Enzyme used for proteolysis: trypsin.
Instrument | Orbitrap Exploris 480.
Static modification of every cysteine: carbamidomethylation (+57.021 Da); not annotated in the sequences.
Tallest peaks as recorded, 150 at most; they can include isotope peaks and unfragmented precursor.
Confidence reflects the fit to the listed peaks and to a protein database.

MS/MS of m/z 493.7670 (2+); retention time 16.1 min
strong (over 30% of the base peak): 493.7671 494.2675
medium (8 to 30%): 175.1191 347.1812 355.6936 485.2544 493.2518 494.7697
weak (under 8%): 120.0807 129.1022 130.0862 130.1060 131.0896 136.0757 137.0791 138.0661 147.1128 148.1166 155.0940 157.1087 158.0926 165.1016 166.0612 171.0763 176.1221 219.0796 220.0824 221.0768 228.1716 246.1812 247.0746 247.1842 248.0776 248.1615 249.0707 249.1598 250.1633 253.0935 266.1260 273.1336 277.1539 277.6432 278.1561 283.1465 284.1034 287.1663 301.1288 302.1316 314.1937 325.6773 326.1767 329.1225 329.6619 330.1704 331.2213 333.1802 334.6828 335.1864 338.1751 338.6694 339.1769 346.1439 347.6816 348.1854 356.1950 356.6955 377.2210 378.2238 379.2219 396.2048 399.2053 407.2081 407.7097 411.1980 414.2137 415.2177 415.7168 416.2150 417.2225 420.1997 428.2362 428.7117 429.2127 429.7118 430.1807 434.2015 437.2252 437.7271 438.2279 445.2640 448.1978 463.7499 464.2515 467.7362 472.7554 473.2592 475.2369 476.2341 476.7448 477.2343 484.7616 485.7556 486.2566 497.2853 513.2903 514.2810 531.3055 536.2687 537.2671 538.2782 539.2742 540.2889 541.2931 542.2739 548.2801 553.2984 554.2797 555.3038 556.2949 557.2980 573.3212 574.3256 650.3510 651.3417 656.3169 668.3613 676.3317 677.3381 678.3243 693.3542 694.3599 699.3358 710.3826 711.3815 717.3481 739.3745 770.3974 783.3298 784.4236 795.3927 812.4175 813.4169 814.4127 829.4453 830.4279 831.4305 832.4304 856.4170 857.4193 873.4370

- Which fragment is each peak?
  Y immonium 136.0757; Y immonium isotope 137.0791; y1-18 157.1087; y1-17 158.0926; y1 175.1191; y1 isotope 176.1221; a2 249.1598; a2 isotope 250.1633; internal-HQ 266.1260; internal-YH-28 273.1336; b2 277.1539; b2 isotope 278.1561; y4(2+) 287.1663; internal-YH 301.1288; internal-YH isotope 302.1316; y2-17 314.1937; y2 331.2213; y5-17(2+) 347.1812; y5-17(2+) isotope 347.6816; y5-17(2+) 2nd isotope 348.1854; y5(2+) 355.6936; y5(2+) isotope 356.1950; y5(2+) 2nd isotope 356.6955; b3-18 396.2048; b3 414.2137; b3 isotope 415.2177; y3-17 428.2362; y6-17(2+) 428.7117; y6-17(2+) isotope 429.2127; y6-17(2+) 2nd isotope 429.7118; y6(2+) 437.2252; y6(2+) isotope 437.7271; y6(2+) 2nd isotope 438.2279; y3 445.2640; precursor-18(2+) 484.7616; precursor-17(2+) 485.2544; precursor-17(2+) isotope 485.7556; precursor-17(2+) 2nd isotope 486.2566; precursor(2+) 493.7671; precursor(2+) isotope 494.2675; precursor(2+) 2nd isotope 494.7697; a4 514.2810; internal-HQNR 536.2687; internal-HQNR isotope 537.2671; b4 542.2739; y4-17 556.2949; y4-17 isotope 557.2980; y4 573.3212; y4 isotope 574.3256; b5 656.3169; y5-17 693.3542; y5-17 isotope 694.3599; y5 710.3826; y5 isotope 711.3815; a6 784.4236; b6-17 795.3927; b6 812.4175; b6 isotope 813.4169; y6-17 856.4170; y6-17 isotope 857.4193; y6 873.4370

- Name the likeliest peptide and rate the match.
  IYHQNRR (confident)